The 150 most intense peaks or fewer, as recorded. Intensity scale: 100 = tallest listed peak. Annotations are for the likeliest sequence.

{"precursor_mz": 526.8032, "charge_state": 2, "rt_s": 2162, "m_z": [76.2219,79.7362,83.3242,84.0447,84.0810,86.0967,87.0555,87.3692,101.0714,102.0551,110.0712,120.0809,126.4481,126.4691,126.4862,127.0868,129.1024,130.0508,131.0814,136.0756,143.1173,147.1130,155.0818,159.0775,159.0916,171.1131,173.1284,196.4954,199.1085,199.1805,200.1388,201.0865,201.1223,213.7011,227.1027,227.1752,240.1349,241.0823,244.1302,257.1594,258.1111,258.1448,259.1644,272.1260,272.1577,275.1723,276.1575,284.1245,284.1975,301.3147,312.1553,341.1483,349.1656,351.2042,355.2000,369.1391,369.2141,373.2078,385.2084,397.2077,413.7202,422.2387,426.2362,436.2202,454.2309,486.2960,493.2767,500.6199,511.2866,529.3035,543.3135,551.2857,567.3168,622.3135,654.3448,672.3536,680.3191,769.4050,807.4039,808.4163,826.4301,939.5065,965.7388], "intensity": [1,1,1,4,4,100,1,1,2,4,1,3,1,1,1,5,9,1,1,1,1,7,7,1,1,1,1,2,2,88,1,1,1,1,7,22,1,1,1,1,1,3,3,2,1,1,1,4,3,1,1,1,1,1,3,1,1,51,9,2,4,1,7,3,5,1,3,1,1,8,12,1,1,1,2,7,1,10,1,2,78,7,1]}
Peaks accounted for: 147.1130 is y1; 276.1575 is y2; 373.2078 is y3; 486.2960 is y4; 543.3135 is y5; 272.1577 is y5 2+; 672.3536 is y6; 769.4050 is y7; 385.2084 is y7 2+; 826.4301 is y8; 413.7202 is y8 2+; 939.5065 is y9; 227.1752 is b2; 284.1975 is b3; 567.3168 is b6; 129.1024 is y1-H2O; 258.1448 is y2-H2O; 355.2000 is y3-H2O; 654.3448 is y6-H2O; 808.4163 is y8-H2O; 199.1805 is a2; 127.0868 is GP-CO internal; 143.1173 is IG-CO internal; 155.0818 is GP internal; 171.1131 is IG internal; 199.1085 is PE-CO internal; 227.1027 is PE internal; 284.1245 is GPE internal; 341.1483 is GPEG internal; 397.2077 is IGPE internal; 84.0447 is imm. E-H2O; 84.0810 is imm. K-NH3; 86.0967 is imm. L/I; 102.0551 is imm. E
Peptide candidates:
  IIGPEGLPEK [very high, 99%]
Mods: none | Elemental formula: C48H81N11O15 | Calculated mass: 1051.5914 Da | Precursor error: +0.5 ppm | Explained intensity: 87% | Backbone bonds with an ion: 9 of 9 | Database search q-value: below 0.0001 | Species: Sordaria macrospora | Order not fixed by the main ion series: none

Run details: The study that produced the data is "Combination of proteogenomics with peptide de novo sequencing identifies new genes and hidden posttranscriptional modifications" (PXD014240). Sample source (organism): Sordaria macrospora. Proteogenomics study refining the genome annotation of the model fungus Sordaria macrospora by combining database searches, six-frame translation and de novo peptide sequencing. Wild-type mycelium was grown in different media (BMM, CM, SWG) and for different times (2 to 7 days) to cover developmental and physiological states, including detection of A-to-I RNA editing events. Sample conditions: strain: R19027 (wild type); genotype: wild type; genome: PRJNA391581; material: mycelium; time: 7 days; medium: BMM liquid medium; method: trypsin digestion, pH 8. Protein cleavage by trypsin.